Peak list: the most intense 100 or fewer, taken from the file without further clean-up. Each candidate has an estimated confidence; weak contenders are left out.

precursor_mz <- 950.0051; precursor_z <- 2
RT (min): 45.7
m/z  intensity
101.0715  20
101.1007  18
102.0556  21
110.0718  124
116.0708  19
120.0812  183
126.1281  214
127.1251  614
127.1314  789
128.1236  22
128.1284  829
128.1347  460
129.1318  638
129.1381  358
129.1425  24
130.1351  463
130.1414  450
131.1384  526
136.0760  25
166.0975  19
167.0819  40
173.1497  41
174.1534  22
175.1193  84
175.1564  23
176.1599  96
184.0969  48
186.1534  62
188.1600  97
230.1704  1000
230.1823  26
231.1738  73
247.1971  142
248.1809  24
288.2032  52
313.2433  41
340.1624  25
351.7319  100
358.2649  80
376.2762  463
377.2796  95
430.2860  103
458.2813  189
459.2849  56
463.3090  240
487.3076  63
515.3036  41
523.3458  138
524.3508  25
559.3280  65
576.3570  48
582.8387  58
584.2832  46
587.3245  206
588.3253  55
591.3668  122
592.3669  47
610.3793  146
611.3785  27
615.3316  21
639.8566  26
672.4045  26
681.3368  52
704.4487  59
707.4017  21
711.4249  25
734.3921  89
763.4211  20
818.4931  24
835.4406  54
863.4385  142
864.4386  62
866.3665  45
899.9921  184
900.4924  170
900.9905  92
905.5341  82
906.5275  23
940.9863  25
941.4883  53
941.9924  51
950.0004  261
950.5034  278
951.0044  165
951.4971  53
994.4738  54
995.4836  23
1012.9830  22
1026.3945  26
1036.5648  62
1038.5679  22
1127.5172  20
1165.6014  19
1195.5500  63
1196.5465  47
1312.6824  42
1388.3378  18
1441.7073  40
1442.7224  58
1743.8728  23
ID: [+229.1629]-K[+100.0160]EFEMSNLQSK[+229.1629]
Certainty: 0.90
Mods: a TMT 6/10/11-plex tag on the N-terminus, succinylation on K1 and a TMT 6/10/11-plex tag on K11; Formula: C77[13C]8H137N17[15N]2O27S; Monoisotopic mass: 1897.9861 Da; Measured neutral mass: 1897.996 Da
Peaks accounted for: imm Q = 101.0715, imm E = 102.0556, imm F = 120.0812, reporter ion = 126.1281, reporter ion = 127.1251, reporter ion = 127.1314, reporter ion = 128.1236, reporter ion = 128.1284, reporter ion = 128.1347, reporter ion = 129.1318, reporter ion = 129.1381, reporter ion = 129.1425, reporter ion = 130.1351, reporter ion = 130.1414, reporter ion = 131.1384, tag ion = 230.1704, tag ion 13C = 231.1738, y1-H2O+ = 358.2649, y1+ = 376.2762, y1+ 13C = 377.2796, a1+ = 430.2860, b1+ = 458.2813, b1+ 13C = 459.2849, y2+ = 463.3090, a2+ = 559.3280, b2+ = 587.3245, b2+ 13C = 588.3253, y3+ = 591.3668, y3+ 13C = 592.3669, y4+ = 704.4487, b3+ = 734.3921, y5+ = 818.4931, a4+ = 835.4406, b4+ = 863.4385, b4+ 13C = 864.4386, y6+ = 905.5341, prec-H2O++ = 940.9863, prec-NH3++ = 941.4883, prec-NH3++ 13C = 941.9924, prec++ = 950.0004, prec++ 13C = 950.5034, prec++ 13C2 = 951.0044, b5+ = 994.4738, b5+ 13C = 995.4836, y7+ = 1036.5648, y8+ = 1165.6014, b7+ = 1195.5500, b7+ 13C = 1196.5465, y9+ = 1312.6824, y10+ = 1441.7073, y10+ 13C = 1442.7224

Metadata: Material from Mus musculus was analysed. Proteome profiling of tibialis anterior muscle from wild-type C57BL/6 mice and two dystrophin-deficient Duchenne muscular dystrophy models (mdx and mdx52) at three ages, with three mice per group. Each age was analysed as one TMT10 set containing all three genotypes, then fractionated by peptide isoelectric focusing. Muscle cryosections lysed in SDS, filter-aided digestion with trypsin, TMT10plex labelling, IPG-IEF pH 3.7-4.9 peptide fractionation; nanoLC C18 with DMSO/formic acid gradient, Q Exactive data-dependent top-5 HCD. Protein digestion was performed with trypsin. Acquired on Q Exactive with HCD.